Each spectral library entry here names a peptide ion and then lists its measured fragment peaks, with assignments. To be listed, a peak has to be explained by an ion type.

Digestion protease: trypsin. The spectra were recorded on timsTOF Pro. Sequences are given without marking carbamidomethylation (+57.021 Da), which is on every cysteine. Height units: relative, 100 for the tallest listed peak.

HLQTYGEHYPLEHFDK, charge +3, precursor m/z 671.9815
223.1509 18 a2
379.2058 12 b3
409.2155 10 y3
462.2407 12 b4-H2O
477.2431 20 internal PLEH
483.7224 35 b8++
565.2501 18 b9++
593.2769 31 y9++
665.9736 28 p-H2O+++
675.3066 11 y5
677.3103 12 y11-H2O++
700.3399 10 b6
801.3850 15 a7
818.3718 11 y13++
829.3754 81 b7
873.8874 26 y14-NH3++
882.4197 18 y14++
885.4417 100 y7
934.4207 12 b15++
938.9365 9 y15++
966.4316 12 b8
Confidence: 99%